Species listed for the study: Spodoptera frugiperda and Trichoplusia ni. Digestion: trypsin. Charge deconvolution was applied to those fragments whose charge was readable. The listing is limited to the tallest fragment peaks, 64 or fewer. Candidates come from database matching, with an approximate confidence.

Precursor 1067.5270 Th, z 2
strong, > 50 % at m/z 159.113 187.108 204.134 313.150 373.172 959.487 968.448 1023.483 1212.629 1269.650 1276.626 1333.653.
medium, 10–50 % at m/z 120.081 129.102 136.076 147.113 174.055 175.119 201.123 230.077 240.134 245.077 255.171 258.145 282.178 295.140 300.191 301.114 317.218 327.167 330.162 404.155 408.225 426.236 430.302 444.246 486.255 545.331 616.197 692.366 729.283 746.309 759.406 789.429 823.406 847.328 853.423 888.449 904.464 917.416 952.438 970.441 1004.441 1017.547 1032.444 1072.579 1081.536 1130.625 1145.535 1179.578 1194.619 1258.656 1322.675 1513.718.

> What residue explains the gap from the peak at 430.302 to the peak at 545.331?
The distance between the peaks is 115.029, which fits the residue mass of aspartate (D), 115.027.

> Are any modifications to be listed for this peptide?
Yes, report oxidation on M16.

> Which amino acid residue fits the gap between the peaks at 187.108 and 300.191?
The residue mass of leucine or isoleucine (L/I) is 113.084, which matches the gap of 113.083.

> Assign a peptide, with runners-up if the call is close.
#1 SVISGLDEGPGVAEMM[+15.9949]DLLGK | highly likely
#2 SVISGLDEGPGVAEM[+15.9949]MDLLGK | less likely
These differ only in where the modification sits.

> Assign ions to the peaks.
129.102 [y1-H2O] | 147.113 [y1] | 159.113 [a2] | 187.108 [b2] | 204.134 [y2] | 240.134 [int ISG-H2O] | 258.145 [int ISG] | 282.178 [b3-H2O] | 300.191 [b3] | 317.218 [y3] | 373.172 [int SGLD] | 426.236 [b5-H2O] | 430.302 [y4] | 444.246 [b5] | 545.331 [y5] | 692.366 [y6] | 759.406 [y7-CH4SO] | 823.406 [y7] | 888.449 [y8-CH4SO] | 959.487 [y9-CH4SO] | 1023.483 [y9] | 1179.578 [y11] | 1212.629 [y12-CH4SO] | 1269.650 [y13-CH4SO] | 1276.626 [y12] | 1333.653 [y13] | 1513.718 [y15-CH4SO]

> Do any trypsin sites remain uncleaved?
Count: 0.